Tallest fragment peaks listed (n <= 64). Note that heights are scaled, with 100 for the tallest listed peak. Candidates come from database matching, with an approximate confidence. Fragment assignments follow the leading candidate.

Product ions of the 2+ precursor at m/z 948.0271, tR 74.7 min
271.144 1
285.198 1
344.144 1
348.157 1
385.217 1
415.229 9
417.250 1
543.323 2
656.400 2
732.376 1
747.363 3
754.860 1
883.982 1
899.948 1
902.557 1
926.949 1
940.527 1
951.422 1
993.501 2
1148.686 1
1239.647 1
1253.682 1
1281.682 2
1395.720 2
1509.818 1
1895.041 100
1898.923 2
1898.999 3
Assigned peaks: 1895.041 [p]; 415.229 [y4]; 747.363 [b6]; 656.400 [y6]; 993.501 [b8]; 543.323 [y5]; 902.557 [y8]; 1148.686 [y10]; 1239.647 [b10]
Candidate peptides:
* DIQDKFFVFVLKPGNK | probable
Modified residues: none
Elemental formula: C91H139N21O23
Calculated mass: 1894.0353 Da
Mass error: +2.3 ppm
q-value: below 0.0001
Observed mass: 1894.040 Da

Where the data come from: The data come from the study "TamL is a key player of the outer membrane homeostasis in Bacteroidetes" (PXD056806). The sample derives from Flavobacterium johnsoniae. Experimental condition: medium: CYE medium. Proteolytic enzyme: trypsin. The instrument in this experiment was timsTOF Pro.